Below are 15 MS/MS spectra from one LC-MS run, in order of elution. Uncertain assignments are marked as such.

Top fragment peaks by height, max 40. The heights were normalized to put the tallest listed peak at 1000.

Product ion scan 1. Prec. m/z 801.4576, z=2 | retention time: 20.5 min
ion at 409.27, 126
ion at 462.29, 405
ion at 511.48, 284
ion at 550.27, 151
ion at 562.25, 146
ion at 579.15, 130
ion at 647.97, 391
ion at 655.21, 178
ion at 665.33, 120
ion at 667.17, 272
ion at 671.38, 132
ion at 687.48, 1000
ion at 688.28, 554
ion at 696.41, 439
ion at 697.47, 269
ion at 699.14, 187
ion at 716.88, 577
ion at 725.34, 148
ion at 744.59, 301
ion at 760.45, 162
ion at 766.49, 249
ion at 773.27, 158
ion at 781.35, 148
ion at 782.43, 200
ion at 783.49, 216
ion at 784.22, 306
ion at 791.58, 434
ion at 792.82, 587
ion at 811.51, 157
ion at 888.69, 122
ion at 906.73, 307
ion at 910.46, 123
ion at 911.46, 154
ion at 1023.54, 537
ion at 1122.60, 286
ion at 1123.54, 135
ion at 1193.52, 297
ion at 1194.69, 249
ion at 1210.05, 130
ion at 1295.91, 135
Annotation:
| m/z | ion |
|---|---|
| 409.27 | b4 |
| 462.29 | b5-H2O |
| 550.27 | y4-H2O |
| 562.25 | y9²⁺ or b6-NH3 |
| 579.15 | b6 |
| 647.97 | y11²⁺ |
| 696.41 | y5 |
| 716.88 | y12²⁺ |
| 791.58 | b8 |
| 792.82 | precursor-H2O²⁺ |
| 811.51 | y6 |
| 906.73 | b9 |
| 910.46 | y7 |
| 1023.54 | y8 |
| 1122.60 | y9 |
| 1123.54 | y9 13C |
| 1193.52 | y10 |
| 1194.69 | y10 13C |
Interpretation: AVHTAVLVDKQHQR
Est. probability: 0.99
PTMs: none
Theoretical neutral mass: 1600.8798 Da
Bonds covered: 8 of 13
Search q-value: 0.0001

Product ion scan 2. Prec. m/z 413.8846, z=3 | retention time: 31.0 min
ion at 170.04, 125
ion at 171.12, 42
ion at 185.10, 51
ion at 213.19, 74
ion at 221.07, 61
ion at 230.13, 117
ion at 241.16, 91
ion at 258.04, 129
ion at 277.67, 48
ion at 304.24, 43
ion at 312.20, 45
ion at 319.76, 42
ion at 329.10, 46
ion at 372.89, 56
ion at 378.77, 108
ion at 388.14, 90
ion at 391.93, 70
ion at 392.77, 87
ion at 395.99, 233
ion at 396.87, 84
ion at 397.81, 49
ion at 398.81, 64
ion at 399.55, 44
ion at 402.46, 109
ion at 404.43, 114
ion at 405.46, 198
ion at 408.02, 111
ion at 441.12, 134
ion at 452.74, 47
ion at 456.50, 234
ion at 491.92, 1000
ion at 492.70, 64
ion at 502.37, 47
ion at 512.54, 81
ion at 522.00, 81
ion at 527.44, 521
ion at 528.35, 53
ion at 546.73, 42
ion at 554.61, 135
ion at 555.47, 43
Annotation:
| m/z | ion |
|---|---|
| 230.13 | a2 |
| 258.04 | b2 |
| 329.10 | b3 |
| 408.02 | precursor-H2O³⁺ |
| 441.12 | y3 |
| 456.50 | y8²⁺ |
| 491.92 | y9²⁺ |
| 527.44 | y10²⁺ |
Interpretation: WAAAQSALHER
Est. probability: 0.99
PTMs: none
Theoretical neutral mass: 1238.6156 Da
Bonds covered: 4 of 10
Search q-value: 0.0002

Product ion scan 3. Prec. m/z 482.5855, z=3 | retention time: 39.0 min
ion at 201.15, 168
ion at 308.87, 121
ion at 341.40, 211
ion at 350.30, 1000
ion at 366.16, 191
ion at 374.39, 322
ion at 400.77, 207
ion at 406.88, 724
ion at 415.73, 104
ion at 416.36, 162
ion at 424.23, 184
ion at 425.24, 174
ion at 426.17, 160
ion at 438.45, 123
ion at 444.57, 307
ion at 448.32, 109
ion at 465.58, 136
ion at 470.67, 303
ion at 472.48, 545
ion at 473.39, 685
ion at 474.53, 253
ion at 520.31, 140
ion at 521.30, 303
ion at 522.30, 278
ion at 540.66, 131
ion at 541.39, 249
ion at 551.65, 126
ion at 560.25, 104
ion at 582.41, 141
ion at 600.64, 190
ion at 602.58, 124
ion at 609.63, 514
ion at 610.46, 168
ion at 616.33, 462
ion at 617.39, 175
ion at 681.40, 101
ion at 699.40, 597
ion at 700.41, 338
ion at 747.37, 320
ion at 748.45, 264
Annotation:
| m/z | ion |
|---|---|
| 201.15 | a2 |
| 308.87 | b5²⁺ |
| 350.30 | y7²⁺ |
| 366.16 | b3 |
| 374.39 | b6²⁺ |
| 406.88 | y11³⁺ or y8-H2O²⁺ |
| 415.73 | y8²⁺ |
| 444.57 | y12³⁺ |
| 473.39 | y5 |
| 474.53 | y5 13C |
| 540.66 | y10²⁺ |
| 609.63 | y11²⁺ |
| 616.33 | b5 |
| 617.39 | b5 13C |
| 681.40 | y7-H2O |
| 699.40 | y7 |
| 700.41 | y7 13C |
| 747.37 | b6 |
Interpretation: DIHIHMPEGATPK
Est. probability: 0.50
Competing matches: DLHIHMPEGATPK - 0.50
The I/L forms fit the peaks equally well.

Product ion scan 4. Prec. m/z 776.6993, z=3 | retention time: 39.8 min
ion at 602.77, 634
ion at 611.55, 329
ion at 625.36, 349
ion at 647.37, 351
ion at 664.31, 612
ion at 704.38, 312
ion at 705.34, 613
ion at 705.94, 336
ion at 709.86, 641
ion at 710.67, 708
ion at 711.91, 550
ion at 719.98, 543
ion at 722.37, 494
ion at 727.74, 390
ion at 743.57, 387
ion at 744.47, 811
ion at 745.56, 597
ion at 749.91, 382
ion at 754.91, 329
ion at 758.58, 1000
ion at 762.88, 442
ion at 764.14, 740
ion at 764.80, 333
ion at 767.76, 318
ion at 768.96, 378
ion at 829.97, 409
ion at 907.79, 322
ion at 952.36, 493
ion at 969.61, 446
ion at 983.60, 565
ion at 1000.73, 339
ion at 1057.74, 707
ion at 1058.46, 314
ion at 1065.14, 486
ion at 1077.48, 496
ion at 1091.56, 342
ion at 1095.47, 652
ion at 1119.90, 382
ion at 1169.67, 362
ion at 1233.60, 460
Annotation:
| m/z | ion |
|---|---|
| 647.37 | y6 |
| 767.76 | b14²⁺ |
| 983.60 | b18²⁺ |
| 1000.73 | y18²⁺ |
| 1077.48 | b9 or b20²⁺ |
| 1095.47 | y10 |
| 1233.60 | b11 |
Interpretation: SIQEYRDNAGVDEGM[Oxidation]NGLSTR
Est. probability: 0.90
PTMs: oxidation on M15
Theoretical neutral mass: 2327.0448 Da
Bonds covered: 5 of 20
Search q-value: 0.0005

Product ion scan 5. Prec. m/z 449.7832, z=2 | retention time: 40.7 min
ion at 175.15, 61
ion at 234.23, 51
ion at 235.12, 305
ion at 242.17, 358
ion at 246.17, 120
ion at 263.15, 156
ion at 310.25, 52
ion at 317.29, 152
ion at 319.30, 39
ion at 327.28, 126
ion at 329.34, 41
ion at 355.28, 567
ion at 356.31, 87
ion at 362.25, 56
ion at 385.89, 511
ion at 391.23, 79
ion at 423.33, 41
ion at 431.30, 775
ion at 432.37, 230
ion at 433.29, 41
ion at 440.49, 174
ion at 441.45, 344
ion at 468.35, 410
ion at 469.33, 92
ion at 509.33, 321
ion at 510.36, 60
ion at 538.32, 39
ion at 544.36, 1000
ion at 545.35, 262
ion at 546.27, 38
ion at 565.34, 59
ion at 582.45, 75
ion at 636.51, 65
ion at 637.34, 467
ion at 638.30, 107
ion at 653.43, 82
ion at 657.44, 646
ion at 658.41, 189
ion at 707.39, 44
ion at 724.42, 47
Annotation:
| m/z | ion |
|---|---|
| 175.15 | y1 |
| 242.17 | b3 |
| 246.17 | y2 |
| 317.29 | y3 |
| 327.28 | a4 |
| 329.34 | y6²⁺ |
| 355.28 | b4 |
| 356.31 | b4 13C |
| 385.89 | y7²⁺ |
| 431.30 | y4 |
| 432.37 | y4 13C |
| 468.35 | b5 |
| 469.33 | b5 13C |
| 544.36 | y5 |
| 545.35 | y5 13C |
| 565.34 | b6-NH3 |
| 582.45 | b6 |
| 636.51 | b7-NH3 |
| 653.43 | b7 |
| 657.44 | y6 |
| 658.41 | y6 13C |
| 707.39 | b8-NH3 |
| 724.42 | b8 |
Interpretation: GAILLNAAR
Est. probability: 0.99
PTMs: none
Theoretical neutral mass: 897.5396 Da
Bonds covered: 7 of 8
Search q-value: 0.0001

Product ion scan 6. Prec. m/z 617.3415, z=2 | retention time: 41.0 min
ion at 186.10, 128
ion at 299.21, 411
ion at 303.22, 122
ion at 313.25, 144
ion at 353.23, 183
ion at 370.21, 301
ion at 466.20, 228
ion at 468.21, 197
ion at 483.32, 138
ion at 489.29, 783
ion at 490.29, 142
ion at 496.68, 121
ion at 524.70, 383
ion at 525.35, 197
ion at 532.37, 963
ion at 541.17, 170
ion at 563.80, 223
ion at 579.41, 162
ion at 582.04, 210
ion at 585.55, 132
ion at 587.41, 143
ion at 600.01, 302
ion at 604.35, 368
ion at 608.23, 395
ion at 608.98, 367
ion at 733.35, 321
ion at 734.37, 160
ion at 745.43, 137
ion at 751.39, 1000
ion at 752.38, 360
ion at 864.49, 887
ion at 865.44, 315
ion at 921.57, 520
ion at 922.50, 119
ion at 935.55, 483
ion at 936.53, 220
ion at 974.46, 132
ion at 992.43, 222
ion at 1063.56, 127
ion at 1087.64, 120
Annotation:
| m/z | ion |
|---|---|
| 186.10 | b2 |
| 299.21 | b3 |
| 303.22 | y2 |
| 353.23 | b4-NH3 |
| 370.21 | b4 |
| 468.21 | y8²⁺ |
| 483.32 | b5 |
| 489.29 | y4 |
| 490.29 | y4 13C |
| 524.70 | y9²⁺ |
| 582.04 | y10²⁺ |
| 587.41 | y5-NH3 |
| 604.35 | y5 |
| 608.23 | precursor-H2O²⁺ |
| 745.43 | b7 |
| 751.39 | y6 |
| 752.38 | y6 13C |
| 864.49 | y7 |
| 865.44 | y7 13C |
| 935.55 | y8 |
| 936.53 | y8 13C |
| 1087.64 | b10 |
Interpretation: ANLALFDGERK
Est. probability: 0.99
PTMs: none
Theoretical neutral mass: 1232.6513 Da
Bonds covered: 9 of 10
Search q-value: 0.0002

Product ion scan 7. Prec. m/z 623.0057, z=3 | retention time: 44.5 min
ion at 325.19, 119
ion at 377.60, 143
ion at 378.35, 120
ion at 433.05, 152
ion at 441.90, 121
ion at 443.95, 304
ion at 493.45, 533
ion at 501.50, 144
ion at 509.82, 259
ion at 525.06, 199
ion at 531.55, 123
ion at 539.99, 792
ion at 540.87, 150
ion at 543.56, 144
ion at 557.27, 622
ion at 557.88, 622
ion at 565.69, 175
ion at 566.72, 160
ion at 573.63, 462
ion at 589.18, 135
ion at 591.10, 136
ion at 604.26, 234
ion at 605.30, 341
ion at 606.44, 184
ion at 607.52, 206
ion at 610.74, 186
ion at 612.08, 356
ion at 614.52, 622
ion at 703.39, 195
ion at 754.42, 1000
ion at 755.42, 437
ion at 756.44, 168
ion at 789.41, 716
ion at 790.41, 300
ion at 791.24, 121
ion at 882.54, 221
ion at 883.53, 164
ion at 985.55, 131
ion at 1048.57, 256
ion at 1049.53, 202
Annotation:
| m/z | ion |
|---|---|
| 441.90 | y9²⁺ |
| 443.95 | b8²⁺ |
| 493.45 | b9²⁺ |
| 539.99 | y11²⁺ |
| 557.27 | b10²⁺ |
| 604.26 | y12²⁺ |
| 754.42 | y8 |
| 755.42 | y8 13C |
| 789.41 | b7 |
| 790.41 | b7 13C |
| 882.54 | y9 |
| 985.55 | b9 |
Interpretation: M[Oxidation]ARDGIEPVQPGSVGPLK
Est. probability: 0.90
PTMs: oxidation on M1
Theoretical neutral mass: 1865.9669 Da
Bonds covered: 5 of 17
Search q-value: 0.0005

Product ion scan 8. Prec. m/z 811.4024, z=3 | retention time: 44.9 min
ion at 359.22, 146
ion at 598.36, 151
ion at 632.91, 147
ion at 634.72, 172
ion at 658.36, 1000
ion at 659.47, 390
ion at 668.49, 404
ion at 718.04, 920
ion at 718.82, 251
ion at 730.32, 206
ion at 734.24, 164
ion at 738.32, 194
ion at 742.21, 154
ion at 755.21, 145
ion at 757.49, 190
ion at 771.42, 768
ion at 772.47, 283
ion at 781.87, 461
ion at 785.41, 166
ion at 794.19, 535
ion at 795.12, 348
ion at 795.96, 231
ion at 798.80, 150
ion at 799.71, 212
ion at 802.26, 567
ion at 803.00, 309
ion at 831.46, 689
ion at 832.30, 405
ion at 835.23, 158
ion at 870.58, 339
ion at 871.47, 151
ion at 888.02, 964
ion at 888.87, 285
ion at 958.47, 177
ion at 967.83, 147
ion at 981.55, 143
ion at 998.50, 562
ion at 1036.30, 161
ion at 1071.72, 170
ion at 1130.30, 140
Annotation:
| m/z | ion |
|---|---|
| 632.91 | b12²⁺ |
| 658.36 | y6 |
| 659.47 | y6 13C |
| 668.49 | b13²⁺ |
| 718.04 | b14²⁺ |
| 771.42 | y7 |
| 772.47 | y7 13C |
| 781.87 | b15²⁺ |
| 785.41 | y15²⁺ |
| 831.46 | b16²⁺ |
| 870.58 | y8 |
| 871.47 | y8 13C |
| 888.02 | b17²⁺ |
| 981.55 | y9-NH3 |
| 998.50 | y9 |
| 1036.30 | y20²⁺ or b20²⁺ |
Interpretation: SHHSAPSC[Carbamidomethyl]AEEAAVQVIPVTDAR
Est. probability: 0.90
PTMs: carbamidomethylation on C8
Theoretical neutral mass: 2431.1550 Da
Bonds covered: 7 of 22
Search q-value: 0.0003

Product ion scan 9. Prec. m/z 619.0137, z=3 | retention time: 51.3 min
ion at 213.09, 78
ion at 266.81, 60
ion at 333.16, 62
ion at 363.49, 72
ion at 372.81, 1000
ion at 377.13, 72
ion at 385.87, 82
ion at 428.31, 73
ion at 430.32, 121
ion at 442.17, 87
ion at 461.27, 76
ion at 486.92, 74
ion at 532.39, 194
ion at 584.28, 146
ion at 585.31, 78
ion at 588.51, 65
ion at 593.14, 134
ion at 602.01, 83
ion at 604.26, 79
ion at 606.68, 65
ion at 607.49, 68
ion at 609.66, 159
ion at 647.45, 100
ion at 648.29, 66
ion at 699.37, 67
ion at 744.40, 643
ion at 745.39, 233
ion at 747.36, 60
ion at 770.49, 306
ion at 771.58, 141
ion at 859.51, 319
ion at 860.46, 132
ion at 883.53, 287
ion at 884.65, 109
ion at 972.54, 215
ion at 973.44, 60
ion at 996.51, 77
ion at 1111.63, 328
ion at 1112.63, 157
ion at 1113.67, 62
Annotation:
| m/z | ion |
|---|---|
| 266.81 | y5²⁺ |
| 333.16 | y3 |
| 372.81 | y7²⁺ |
| 385.87 | b7²⁺ |
| 430.32 | y8²⁺ |
| 442.17 | b8²⁺ |
| 461.27 | y4 |
| 486.92 | y9²⁺ |
| 532.39 | y5 |
| 647.45 | y6 |
| 699.37 | b6 |
| 744.40 | y7 |
| 745.39 | y7 13C |
| 770.49 | b7 |
| 771.58 | b7 13C |
| 859.51 | y8 |
| 860.46 | y8 13C |
| 883.53 | b8 |
| 972.54 | y9 |
| 973.44 | y9 13C |
| 996.51 | b9 |
| 1111.63 | b10 |
| 1112.63 | b10 13C |
Interpretation: SLRDINALLDPDAKSAR
Est. probability: 0.99
PTMs: none
Theoretical neutral mass: 1853.9959 Da
Bonds covered: 9 of 16
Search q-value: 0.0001

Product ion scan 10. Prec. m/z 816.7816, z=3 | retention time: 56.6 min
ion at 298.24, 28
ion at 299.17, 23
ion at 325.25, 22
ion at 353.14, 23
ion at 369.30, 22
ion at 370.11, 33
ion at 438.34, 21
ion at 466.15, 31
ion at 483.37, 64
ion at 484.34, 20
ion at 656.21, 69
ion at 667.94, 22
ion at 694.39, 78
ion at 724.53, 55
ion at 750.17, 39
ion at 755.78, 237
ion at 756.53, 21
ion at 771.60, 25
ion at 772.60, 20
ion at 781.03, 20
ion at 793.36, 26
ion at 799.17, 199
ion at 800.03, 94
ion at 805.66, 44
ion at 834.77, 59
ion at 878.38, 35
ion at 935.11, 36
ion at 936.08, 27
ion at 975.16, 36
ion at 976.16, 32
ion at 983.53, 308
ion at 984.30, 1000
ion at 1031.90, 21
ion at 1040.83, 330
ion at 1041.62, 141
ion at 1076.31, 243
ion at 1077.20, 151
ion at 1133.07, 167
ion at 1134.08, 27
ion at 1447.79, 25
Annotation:
| m/z | ion |
|---|---|
| 298.24 | b3 |
| 369.30 | b4 |
| 483.37 | b5 |
| 484.34 | b5 13C |
| 656.21 | y17³⁺ |
| 694.39 | b7 |
| 755.78 | y20³⁺ |
| 771.60 | y7 |
| 793.36 | y21³⁺ |
| 799.17 | y13²⁺ |
| 834.77 | y14²⁺ |
| 935.11 | y16²⁺ |
| 983.53 | y17²⁺ |
| 1040.83 | y18²⁺ |
| 1076.31 | y19²⁺ |
| 1133.07 | y20²⁺ |
Interpretation: AIIANPNSAPEQRWEAQIALQK
Est. probability: 0.90
PTMs: none
Theoretical neutral mass: 2447.2921 Da
Bonds covered: 10 of 21
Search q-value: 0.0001

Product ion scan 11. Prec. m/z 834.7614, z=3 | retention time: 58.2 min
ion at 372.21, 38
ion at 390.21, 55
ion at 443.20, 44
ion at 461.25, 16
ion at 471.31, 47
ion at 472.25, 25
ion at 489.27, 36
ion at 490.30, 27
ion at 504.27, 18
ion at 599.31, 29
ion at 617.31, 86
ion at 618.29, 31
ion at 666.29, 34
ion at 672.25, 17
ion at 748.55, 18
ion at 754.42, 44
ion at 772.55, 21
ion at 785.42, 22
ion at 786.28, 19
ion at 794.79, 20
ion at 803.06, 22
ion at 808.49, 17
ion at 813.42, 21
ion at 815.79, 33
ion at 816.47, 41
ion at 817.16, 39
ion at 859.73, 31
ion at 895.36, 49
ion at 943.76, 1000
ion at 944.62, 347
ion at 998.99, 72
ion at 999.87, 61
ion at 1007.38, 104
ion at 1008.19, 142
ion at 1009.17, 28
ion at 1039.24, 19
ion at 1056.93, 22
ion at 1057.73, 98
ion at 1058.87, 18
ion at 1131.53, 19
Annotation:
| m/z | ion |
|---|---|
| 372.21 | b3-H2O |
| 390.21 | b3 |
| 471.31 | b4-H2O |
| 489.27 | b4 |
| 599.31 | b5-H2O |
| 617.31 | b5 |
| 618.29 | b5 13C |
| 785.42 | b7 |
| 859.73 | y18²⁺ |
| 943.76 | y20²⁺ |
| 1007.38 | y21²⁺ |
| 1056.93 | y22²⁺ |
Interpretation: ELFVQPASGDAGTAVGAAAYVSHQR
Est. probability: 0.90
PTMs: none
Theoretical neutral mass: 2501.2299 Da
Bonds covered: 4 of 24
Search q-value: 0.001

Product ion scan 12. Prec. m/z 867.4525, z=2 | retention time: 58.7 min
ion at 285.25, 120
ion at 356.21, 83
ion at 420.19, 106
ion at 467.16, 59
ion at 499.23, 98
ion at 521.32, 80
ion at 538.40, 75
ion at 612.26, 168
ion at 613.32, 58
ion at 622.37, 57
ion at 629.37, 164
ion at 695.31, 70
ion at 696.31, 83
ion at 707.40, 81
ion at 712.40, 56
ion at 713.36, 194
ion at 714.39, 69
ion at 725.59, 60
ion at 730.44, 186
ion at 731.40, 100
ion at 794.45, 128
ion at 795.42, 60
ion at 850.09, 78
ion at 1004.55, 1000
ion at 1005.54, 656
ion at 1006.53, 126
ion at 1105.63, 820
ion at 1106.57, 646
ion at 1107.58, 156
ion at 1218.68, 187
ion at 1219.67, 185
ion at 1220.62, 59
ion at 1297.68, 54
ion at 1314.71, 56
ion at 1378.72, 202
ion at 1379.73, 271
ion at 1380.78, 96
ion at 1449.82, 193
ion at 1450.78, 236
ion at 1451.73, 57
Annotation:
| m/z | ion |
|---|---|
| 285.25 | b3 |
| 356.21 | b4 |
| 420.19 | y4 |
| 499.23 | b5-NH3 |
| 612.26 | b6-NH3 |
| 613.32 | b6-NH3 13C |
| 629.37 | b6 |
| 707.40 | y7 |
| 712.40 | b7-H2O |
| 713.36 | b7-NH3 |
| 714.39 | b7-NH3 13C |
| 725.59 | y14²⁺ |
| 730.44 | b7 |
| 731.40 | b7 13C |
| 794.45 | y8 |
| 795.42 | y8 13C |
| 1004.55 | y10 |
| 1005.54 | y10 13C |
| 1105.63 | y11 |
| 1106.57 | y11 13C |
| 1218.68 | y12 |
| 1297.68 | b13-NH3 |
| 1314.71 | b13 |
| 1378.72 | y13 |
| 1449.82 | y14 |
Interpretation: NGLAC[Carbamidomethyl]ITPLSSTVTDGK
Est. probability: 0.99
PTMs: carbamidomethylation on C5
Theoretical neutral mass: 1732.8666 Da
Bonds covered: 8 of 16
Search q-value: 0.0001

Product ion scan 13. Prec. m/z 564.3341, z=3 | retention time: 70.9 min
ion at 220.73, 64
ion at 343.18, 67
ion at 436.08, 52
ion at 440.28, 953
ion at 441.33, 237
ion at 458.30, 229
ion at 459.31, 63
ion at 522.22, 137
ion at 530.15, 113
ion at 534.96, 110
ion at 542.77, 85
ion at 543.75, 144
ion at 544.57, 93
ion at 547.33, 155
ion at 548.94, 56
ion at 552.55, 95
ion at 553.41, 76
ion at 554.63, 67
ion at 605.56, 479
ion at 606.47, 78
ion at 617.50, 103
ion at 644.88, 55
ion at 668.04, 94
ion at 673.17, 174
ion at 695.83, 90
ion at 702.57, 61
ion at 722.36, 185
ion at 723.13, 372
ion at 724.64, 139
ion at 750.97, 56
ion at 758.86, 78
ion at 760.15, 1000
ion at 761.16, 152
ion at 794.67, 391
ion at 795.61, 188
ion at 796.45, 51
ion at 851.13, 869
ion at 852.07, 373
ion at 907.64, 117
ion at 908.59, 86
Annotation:
| m/z | ion |
|---|---|
| 436.08 | b8²⁺ |
| 440.28 | y4-H2O |
| 441.33 | y4-H2O 13C |
| 458.30 | y4 |
| 459.31 | y4 13C |
| 534.96 | b10-H2O²⁺ |
| 543.75 | b10²⁺ |
| 605.56 | y5 |
| 606.47 | y5 13C |
| 617.50 | b11²⁺ |
| 668.04 | y11²⁺ |
| 702.57 | b13²⁺ |
| 724.64 | y12²⁺ |
| 758.86 | b14²⁺ |
| 760.15 | y13²⁺ |
Interpretation: TAALRPIFSEFGLIR
Est. probability: 0.99
PTMs: none
Theoretical neutral mass: 1689.9566 Da
Bonds covered: 8 of 14
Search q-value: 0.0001

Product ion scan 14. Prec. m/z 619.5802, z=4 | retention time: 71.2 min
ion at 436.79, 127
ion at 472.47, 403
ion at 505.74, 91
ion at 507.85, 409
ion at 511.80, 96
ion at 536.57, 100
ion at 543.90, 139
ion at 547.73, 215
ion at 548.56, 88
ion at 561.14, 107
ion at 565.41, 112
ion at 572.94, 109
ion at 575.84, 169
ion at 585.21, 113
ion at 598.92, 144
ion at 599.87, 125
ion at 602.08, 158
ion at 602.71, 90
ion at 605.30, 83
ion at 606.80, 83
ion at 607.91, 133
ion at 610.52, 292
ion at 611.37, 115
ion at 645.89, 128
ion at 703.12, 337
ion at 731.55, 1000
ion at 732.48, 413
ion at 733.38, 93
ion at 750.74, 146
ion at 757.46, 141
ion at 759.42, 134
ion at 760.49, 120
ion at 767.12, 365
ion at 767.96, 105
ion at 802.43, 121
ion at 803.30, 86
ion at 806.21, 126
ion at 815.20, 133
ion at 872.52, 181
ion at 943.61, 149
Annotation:
| m/z | ion |
|---|---|
| 472.47 | b9²⁺ |
| 507.85 | b10²⁺ |
| 536.57 | b11²⁺ |
| 565.41 | y4 |
| 703.12 | y12²⁺ |
| 731.55 | y13²⁺ |
| 759.42 | b7 |
| 767.12 | y14²⁺ |
| 802.43 | y15²⁺ |
| 872.52 | b8 |
| 943.61 | b9 |
Interpretation: ILFDQAALAAGDGLRDPADYVQR
Est. probability: 0.90
PTMs: none
Theoretical neutral mass: 2474.2554 Da
Bonds covered: 6 of 22
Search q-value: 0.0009

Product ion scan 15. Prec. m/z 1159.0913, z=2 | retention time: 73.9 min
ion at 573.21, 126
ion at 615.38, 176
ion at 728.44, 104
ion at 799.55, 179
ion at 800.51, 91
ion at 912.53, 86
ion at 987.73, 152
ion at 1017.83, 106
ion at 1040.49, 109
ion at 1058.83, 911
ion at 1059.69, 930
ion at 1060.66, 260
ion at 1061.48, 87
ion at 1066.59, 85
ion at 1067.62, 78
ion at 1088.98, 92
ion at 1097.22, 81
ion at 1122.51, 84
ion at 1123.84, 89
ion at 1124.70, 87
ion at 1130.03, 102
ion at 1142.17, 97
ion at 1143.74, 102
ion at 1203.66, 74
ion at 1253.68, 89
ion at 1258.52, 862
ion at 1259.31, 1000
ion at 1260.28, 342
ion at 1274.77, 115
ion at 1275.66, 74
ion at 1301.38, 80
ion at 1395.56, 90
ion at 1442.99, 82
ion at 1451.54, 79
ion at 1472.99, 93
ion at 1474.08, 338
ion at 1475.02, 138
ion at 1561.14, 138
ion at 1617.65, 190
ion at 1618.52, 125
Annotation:
| m/z | ion |
|---|---|
| 615.38 | y5 |
| 728.44 | y6 or b7 |
| 799.55 | y7 |
| 800.51 | y7 13C |
| 912.53 | y8 |
| 1203.66 | y10 |
| 1274.77 | y11 |
| 1275.66 | y11 13C |
Interpretation: LAQDANDDEAAYQLAIQQLAR
Est. probability: 0.90
PTMs: none
Theoretical neutral mass: 2316.1346 Da
Bonds covered: 5 of 20
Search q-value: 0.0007

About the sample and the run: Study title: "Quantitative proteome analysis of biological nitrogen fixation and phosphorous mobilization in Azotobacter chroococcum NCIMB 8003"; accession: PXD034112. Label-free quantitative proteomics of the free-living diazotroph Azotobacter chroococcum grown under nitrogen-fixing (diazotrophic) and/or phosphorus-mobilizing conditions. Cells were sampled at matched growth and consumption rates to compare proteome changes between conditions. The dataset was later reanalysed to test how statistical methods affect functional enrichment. Experimental condition: organism: Azotobacter chroococcum; strain: NCIMB 8003; material: cells. Proteolytic enzyme: trypsin. The mass spectrometer used was Orbitrap Fusion, with CID as the fragmentation method. Fragment tolerance: 0.5 m/z.